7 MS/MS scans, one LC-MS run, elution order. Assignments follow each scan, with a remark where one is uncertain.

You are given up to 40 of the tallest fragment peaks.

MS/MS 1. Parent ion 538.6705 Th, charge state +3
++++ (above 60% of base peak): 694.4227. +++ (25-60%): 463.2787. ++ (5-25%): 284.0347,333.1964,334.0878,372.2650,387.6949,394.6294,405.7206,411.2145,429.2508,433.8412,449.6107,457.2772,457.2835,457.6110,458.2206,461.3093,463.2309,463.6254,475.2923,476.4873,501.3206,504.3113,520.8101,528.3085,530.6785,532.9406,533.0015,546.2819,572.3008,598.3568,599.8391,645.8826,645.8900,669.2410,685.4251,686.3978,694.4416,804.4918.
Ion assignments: 461.3093 = y4, 804.4918 = y7, 645.8900 = y11^2, 694.4227 = y12^2, 463.2787 = y12^3, 685.4251 = y12-H2O^2, 533.0015 = parent-NH3^3
Assignment: LLPKKTESQKVKSK [0.90]
Chemical formula: C72H132N20O21; Precursor mass error: +1.3 ppm; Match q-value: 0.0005; From protein: Histone H2A.J (H2aj, Q8R1M2)

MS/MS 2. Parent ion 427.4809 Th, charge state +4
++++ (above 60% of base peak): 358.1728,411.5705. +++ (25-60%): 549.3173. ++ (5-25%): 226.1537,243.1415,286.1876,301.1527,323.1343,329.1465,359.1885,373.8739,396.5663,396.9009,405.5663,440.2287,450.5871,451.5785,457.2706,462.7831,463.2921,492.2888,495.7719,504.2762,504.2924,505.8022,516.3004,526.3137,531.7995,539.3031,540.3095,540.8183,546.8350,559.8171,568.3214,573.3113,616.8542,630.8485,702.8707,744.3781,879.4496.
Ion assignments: 450.5871 = y12^3, 243.1415 = b3, 358.1728 = b4, 301.1527 = int. KGD
Assignment: GKGDPKKPRGKMSSYA [0.60]

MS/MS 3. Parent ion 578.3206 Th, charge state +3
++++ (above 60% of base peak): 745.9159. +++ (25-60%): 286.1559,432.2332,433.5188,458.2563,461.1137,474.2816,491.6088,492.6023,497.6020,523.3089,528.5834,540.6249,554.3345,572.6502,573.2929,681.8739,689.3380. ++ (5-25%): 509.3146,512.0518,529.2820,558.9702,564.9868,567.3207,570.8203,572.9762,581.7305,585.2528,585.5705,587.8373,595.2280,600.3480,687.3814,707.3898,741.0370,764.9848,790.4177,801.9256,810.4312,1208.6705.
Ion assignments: 458.2563 = y7^2, 600.3480 = y9^2, 681.8739 = y10^2, 745.9159 = y11^2, 810.4312 = y12^2, 540.6249 = y12^3, 523.3089 = b8^2, 286.1559 = y2-NH3, 801.9256 = y12-NH3^2, 707.3898 = b11-NH3^2, 572.6502 = parent-NH3^3
Assignment: LEQYRKKVQEQQR [0.99]
Chemical formula: C74H125N25O23; Precursor mass error: +1.1 ppm; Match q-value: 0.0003

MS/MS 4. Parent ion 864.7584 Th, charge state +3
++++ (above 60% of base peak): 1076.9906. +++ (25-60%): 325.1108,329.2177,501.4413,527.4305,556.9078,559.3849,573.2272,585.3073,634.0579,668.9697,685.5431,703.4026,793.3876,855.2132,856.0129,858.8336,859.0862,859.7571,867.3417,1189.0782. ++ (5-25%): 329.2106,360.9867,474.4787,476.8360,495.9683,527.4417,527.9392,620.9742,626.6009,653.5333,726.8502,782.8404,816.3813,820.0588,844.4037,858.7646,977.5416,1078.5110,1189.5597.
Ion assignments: 585.3073 = y10^2, 844.4037 = y15^2, 1189.0782 = y22^2, 329.2177 = b3, 703.4026 = b7, 858.7646 = parent-H2O^3, 859.0862 = parent-NH3^3
Assignment: SKIISSSSDGSNMEGESSYSKRKK [0.60]

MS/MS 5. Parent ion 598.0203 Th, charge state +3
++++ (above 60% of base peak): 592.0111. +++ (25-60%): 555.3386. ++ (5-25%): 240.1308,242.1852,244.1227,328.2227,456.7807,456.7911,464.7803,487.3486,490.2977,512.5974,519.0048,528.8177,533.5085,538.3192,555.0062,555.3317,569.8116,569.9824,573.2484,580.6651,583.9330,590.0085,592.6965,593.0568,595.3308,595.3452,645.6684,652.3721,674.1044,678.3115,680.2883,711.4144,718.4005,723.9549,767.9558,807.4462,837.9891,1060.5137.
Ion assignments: 490.2977 = y4, 711.4144 = y11^2, 767.9558 = y12^2, 555.0062 = y13^3, 240.1308 = b2-H2O, 528.8177 = b8-H2O^2, 592.0111 = parent-H2O^3
Assignment: EKLKRQKYDITTLR [0.90]
Chemical formula: C79H138N24O23; Precursor mass error: +1.3 ppm; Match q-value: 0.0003; From protein: Troponin T, fast skeletal muscle (Tnnt3, Q9QZ47)

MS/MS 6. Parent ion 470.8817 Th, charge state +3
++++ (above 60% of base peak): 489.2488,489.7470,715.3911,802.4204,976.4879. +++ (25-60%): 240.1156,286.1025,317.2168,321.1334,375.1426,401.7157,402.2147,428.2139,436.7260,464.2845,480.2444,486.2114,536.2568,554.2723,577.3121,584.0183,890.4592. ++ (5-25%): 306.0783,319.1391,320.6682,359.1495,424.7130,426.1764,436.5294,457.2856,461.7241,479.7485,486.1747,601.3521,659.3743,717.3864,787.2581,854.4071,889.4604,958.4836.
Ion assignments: 317.2168 = y3, 464.2845 = y4, 601.3521 = y5, 715.3911 = y7, 802.4204 = y8, 401.7157 = y8^2, 889.4604 = y9, 976.4879 = y10, 554.2723 = y11^2, 958.4836 = y10-H2O, 479.7485 = y10-H2O^2, 286.1025 = b3-H2O
Assignment: SSEMSSSGGHFGLK [0.99]
Chemical formula: C58H91N17O22S; Precursor mass error: -0.9 ppm; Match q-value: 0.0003; From protein: Seminal vesicle secretory protein 5 (Svs5, P30933)

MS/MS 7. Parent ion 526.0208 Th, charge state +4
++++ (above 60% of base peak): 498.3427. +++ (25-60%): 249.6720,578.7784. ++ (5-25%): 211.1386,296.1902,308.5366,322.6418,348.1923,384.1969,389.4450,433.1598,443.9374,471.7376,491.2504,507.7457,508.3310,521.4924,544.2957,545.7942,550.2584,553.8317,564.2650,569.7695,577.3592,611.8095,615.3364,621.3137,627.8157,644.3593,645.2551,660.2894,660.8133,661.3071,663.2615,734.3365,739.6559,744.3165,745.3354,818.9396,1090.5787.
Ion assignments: 498.3427 = y4, 249.6720 = y4^2, 663.2615 = b5, 550.2584 = b9^2, 578.7784 = b10^2, 660.2894 = b11^2, 818.9396 = y14-NH3^2, 645.2551 = b5-H2O, 744.3165 = b6-H2O, 569.7695 = b10-H2O^2
Assignment: (ac)-MHHQSVLHSGYFHPLLR [0.90]
Chemical formula: C96H141N29O23S; Precursor mass error: +3.1 ppm; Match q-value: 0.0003; From protein: Delta-aminolevulinic acid dehydratase (Alad, P10518)

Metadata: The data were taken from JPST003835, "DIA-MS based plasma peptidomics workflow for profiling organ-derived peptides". In terms of species, the sample is from Mus musculus. Experimental condition: material: muscle; extract: endogenous peptide extract. Measurement was carried out with no protease digestion. The data come from timsTOF HT.